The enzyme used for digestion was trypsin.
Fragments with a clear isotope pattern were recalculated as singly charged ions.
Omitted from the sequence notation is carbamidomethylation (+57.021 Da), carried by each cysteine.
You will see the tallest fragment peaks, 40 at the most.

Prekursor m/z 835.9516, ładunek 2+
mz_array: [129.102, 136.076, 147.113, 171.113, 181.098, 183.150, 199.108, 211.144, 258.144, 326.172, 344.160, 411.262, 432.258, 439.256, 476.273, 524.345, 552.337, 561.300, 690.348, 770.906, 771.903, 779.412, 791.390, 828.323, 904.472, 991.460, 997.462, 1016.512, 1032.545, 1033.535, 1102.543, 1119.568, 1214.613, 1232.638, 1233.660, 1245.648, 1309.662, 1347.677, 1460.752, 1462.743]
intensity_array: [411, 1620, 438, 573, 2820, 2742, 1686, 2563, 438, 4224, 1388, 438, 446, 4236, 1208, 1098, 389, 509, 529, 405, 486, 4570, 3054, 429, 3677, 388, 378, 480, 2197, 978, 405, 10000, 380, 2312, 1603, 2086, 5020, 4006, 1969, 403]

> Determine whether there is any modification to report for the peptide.
No reportable modification.

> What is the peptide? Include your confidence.
#1 LPLDLSQLTEEERK: almost certain, 99%

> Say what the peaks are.
1119.568 y9, 779.412 y13++, 439.256 b4, 326.172 int. PLD, 1347.677 y11, 904.472 y7, 791.390 y6, 183.150 a2, 211.144 b2, 1232.638 y10, 1032.545 y8, 1460.752 y12, 524.345 a5, 690.348 y5, 561.300 y4, 432.258 y3, 147.113 y1, 411.262 a4, 129.102 y1-H2O, 1102.543 y9-NH3, 770.906 y13-NH3++, 552.337 b5

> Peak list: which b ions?
b2, b4 and b5.

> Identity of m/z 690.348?
m/z 690.348 corresponds to y5, i.e. the last 5 residues (EEERK), charge 1+.

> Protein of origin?
39S ribosomal protein L55, mitochondrial (LOC113495483, A0A7E5VP50, Trichoplusia ni), residues 66 to 79.

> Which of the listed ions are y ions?
y1, y3, y4, y5, y6, y7, y8, y9, y10, y11, y12 and y13.